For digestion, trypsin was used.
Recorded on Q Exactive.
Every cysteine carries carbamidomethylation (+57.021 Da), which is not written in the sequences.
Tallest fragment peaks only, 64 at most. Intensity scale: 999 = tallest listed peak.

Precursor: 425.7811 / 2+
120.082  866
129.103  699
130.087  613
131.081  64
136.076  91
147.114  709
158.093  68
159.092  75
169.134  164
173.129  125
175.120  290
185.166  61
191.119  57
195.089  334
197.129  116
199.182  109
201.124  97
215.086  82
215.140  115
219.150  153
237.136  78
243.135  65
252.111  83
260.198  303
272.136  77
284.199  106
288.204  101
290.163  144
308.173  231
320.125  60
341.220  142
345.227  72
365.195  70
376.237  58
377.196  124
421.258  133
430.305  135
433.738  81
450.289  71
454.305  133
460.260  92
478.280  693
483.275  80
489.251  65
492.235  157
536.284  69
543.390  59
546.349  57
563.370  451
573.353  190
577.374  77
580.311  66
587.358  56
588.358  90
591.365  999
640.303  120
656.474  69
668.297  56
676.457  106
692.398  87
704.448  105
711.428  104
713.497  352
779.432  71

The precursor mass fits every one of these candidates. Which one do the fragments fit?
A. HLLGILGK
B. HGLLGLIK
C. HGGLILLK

B, peptide HGLLGLIK. Matching the b and y ions to the spectrum gives 5 for A, 12 for B and 10 for C.

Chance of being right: 99%
Fragment assignments: 147.114: y1 | 260.198: y2 | 430.305: y4 | 543.390: y5 | 656.474: y6 | 713.497: y7 | 195.089: b2 | 308.173: b3 | 421.258: b4 | 478.280: b5 | 591.365: b6 | 704.448: b7 | 129.103: y1-H2O | 130.087: y1-NH3 | 290.163: b3-H2O | 573.353: b6-H2O | 563.370: a6 | 676.457: a7 | 284.199: internal GLL | 341.220: internal GLLG